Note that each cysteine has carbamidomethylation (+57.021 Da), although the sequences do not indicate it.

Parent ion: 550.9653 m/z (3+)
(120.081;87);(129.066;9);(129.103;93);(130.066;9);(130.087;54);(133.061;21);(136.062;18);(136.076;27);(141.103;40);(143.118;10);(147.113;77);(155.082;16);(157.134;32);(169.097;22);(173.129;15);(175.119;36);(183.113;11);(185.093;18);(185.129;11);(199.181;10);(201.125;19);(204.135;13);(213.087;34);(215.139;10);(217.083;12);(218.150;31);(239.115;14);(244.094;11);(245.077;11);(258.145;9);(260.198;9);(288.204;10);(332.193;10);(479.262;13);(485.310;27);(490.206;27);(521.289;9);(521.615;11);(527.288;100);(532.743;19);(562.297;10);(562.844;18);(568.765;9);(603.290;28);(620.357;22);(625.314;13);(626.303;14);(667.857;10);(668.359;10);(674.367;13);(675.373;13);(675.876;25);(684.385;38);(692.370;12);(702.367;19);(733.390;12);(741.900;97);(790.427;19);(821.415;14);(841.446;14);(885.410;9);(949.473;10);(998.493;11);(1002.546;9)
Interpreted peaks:
  147.11 y1 +K
  218.15 y2 +A
  485.31 y5 +PGL
  562.84 y10(2+)
  620.36 y11(2+) +D
  684.39 y12(2+) +Q
  741.90 y13(2+) +D
  790.43 y14(2+) +P
  527.29 y14(3+)
  169.10 b2 +AP
  129.10 y1-H2O
  130.09 y1-NH3
  201.13 y2-NH3
  675.88 y12-NH3(2+)
  733.39 y13-NH3(2+)
  141.10 a2
Suggested sequence: APDQDEIQRLPGLAK - 0.99
Mods: none; Mass error: +0.2 ppm; Bonds covered: 8 of 14; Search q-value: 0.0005; Protein match: Lysosomal protective protein (CTSA, P10619); Residues whose order the peaks leave open: E6-L10, P11-L13

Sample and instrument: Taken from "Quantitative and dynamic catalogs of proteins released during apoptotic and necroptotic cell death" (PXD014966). The analysed material came from Homo sapiens. Protein cleavage by trypsin. Fragmentation was done with HCD.